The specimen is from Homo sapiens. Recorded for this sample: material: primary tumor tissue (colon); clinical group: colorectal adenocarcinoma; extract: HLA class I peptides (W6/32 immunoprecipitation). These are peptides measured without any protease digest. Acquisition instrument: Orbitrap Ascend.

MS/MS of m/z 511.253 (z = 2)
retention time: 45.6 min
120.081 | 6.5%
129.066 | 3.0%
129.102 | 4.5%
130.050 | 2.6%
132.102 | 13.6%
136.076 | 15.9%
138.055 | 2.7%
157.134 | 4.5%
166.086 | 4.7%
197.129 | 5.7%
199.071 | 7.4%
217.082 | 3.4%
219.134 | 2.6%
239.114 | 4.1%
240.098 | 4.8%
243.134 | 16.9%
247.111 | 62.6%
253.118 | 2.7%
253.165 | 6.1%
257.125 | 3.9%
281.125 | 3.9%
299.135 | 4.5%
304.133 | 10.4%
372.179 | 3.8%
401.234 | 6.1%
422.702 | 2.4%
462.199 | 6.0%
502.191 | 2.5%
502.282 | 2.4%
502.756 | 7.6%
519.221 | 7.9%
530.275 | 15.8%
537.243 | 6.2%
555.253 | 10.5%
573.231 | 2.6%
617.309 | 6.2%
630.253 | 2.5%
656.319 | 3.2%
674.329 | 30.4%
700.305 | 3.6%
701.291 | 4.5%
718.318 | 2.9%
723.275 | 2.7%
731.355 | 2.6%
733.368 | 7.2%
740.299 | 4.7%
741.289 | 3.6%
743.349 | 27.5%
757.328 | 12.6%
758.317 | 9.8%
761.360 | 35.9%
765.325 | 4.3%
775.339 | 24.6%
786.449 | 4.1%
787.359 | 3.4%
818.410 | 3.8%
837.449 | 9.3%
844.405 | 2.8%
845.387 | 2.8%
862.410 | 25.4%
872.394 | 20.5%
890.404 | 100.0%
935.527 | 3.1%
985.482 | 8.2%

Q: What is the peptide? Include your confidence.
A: RIMESGSEL
Probability correct: 99%

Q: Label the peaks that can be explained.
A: 132.102 [y1] | 199.071 [int. ES-H2O] | 217.082 [int. ES] | 243.134 [y2-H2O] | 253.165 [b2-NH3] | 372.179 [b7-H2O^2+] | 401.234 [b3] | 502.282 [a4] | 530.275 [b4] | 617.309 [b5] | 656.319 [b6-H2O] | 674.329 [b6] | 733.368 [a7] | 743.349 [b7-H2O] | 761.360 [b7] | 862.410 [a8] | 872.394 [b8-H2O] | 890.404 [b8]

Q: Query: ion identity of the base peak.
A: It is b8 at m/z 890.404: the first 8 residues (RIMESGSE), charge 1+.

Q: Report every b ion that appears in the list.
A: b3, b4, b5, b6, b7 and b8.